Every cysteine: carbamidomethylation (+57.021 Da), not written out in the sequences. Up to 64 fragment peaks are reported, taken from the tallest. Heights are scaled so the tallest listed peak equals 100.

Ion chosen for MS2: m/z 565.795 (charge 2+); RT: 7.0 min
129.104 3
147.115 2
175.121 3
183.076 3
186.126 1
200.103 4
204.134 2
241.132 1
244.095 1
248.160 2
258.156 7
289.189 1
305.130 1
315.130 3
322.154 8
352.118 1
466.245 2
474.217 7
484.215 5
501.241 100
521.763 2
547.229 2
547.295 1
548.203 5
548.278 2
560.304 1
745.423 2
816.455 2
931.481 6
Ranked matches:
* AQDAGKDLQGK	99%
Modifications: none
Chemical formula: C46H79N15O18
Calculated mass: 1129.5728 Da
Cleavages seen: 6 of 10
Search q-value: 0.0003
Measured neutral mass: 1129.575 Da
Stretches of unproven order: A1-Q2, G5-K6, D7-Q9
Fragment annotation: 147.12 -> y1, 183.08 -> b2-NH3, 200.10 -> b2, 204.13 -> y2, 315.13 -> b3, 466.25 -> y9 2+, 521.76 -> y10-NH3 2+, 560.30 -> y5, 745.42 -> y7, 816.46 -> y8, 931.48 -> y9

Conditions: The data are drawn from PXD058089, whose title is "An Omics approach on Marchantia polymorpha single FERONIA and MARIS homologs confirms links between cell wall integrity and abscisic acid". The sample originates from Marchantia polymorpha. Experimental condition: run type: fraction series; material: thallus with rhizoids; pooled conditions: Tak-1, Tak-2, Mpfer-1, Mpmri-1; extract: strong cation exchange fractionation; fraction: SCX fraction 5. The digesting enzyme was trypsin. Instrument: Q Exactive Plus, HCD.